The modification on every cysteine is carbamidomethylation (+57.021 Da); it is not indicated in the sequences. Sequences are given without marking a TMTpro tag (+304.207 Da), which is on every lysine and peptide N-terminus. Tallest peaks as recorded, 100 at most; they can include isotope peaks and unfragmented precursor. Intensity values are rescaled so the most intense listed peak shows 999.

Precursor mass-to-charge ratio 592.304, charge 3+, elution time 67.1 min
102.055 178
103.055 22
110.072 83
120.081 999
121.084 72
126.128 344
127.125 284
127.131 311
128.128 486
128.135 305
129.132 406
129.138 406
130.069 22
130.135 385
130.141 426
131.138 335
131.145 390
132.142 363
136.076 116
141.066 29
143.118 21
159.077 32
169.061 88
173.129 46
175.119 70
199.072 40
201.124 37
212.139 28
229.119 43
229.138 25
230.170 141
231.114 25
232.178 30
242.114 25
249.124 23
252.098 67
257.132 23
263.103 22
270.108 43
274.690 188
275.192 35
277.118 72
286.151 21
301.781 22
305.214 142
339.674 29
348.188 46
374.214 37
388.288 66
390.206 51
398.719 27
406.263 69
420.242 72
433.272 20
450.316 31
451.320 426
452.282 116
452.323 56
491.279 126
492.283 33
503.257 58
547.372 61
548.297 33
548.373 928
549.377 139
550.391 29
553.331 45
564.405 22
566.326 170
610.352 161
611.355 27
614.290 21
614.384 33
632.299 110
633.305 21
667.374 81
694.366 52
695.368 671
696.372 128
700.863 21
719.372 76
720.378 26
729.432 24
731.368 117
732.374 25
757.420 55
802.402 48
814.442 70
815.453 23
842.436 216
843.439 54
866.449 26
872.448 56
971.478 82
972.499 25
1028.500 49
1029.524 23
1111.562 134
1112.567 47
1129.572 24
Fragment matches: imm E (102.055), imm F (120.081), imm F isotope (121.084), tag reporter (126.128), tag reporter (127.125), tag reporter (127.131), tag reporter (128.128), tag reporter (128.135), tag reporter (129.132), tag reporter (129.138), tag reporter (130.135), tag reporter (130.141), tag reporter (131.138), tag reporter (131.145), tag reporter (132.142), y1 (175.119), y2-NH3 (286.151), tag ion (305.214), y3 (374.214), b1 (406.263), y4 (503.257), b2 (553.331), b3 (610.352), b3 isotope (611.355), y5-H2O (614.290), y5 (632.299), y5 isotope (633.305), y6 (731.368), y6 isotope (732.374), b4 (757.420), y7 (802.402), b5 (872.448)
Candidate: TFGFDTAVEEAQR [very strong, 99%]
Modified residues: only the fixed ones; Calculated monoisotopic mass: 1773.8858 Da; Intensity explained: 54%; Bond coverage: 11 of 12; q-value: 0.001

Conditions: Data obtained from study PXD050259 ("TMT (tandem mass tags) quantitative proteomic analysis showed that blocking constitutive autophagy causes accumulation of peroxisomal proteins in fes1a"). This one is from Arabidopsis thaliana. Recorded for this sample: material: seedlings; medium: MS solid medium. Protease used: trypsin. For these measurements the instrument was Q Exactive HF and fragmentation was done by HCD.